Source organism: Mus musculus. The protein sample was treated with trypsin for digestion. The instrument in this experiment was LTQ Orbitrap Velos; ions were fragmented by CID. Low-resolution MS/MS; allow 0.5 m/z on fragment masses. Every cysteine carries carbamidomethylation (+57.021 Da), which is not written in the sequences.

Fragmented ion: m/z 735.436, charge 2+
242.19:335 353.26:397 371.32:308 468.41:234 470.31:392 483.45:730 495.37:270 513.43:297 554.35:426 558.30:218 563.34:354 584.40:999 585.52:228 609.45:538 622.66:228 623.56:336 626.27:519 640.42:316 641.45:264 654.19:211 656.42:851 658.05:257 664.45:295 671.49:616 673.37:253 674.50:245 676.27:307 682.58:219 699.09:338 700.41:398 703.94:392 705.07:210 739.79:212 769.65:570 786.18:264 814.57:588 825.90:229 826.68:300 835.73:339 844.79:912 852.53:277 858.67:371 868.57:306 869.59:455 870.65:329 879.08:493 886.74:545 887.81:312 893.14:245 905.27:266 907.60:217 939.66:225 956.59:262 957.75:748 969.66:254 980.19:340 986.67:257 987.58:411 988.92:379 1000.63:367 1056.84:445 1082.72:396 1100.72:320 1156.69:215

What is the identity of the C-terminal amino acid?
Residue: lysine (K).

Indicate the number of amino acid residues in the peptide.
It contains 13 residues.

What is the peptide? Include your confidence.
GNLEVLLFTIQSK[Label:13C(6)15N(2)]
Match confidence: very strong

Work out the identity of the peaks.
| m/z | ion |
|---|---|
| 242.19 | y2 |
| 483.45 | y4 |
| 495.37 | b5-H2O |
| 513.43 | b5 |
| 584.40 | y5 |
| 585.52 | y5 M+1 |
| 739.79 | b7 |
| 844.79 | y7 |
| 886.74 | b8 |
| 887.81 | b8 M+1 |
| 939.66 | y8-H2O |
| 957.75 | y8 |
| 969.66 | b9-H2O |
| 987.58 | b9 |
| 1056.84 | y9 |
| 1100.72 | b10 |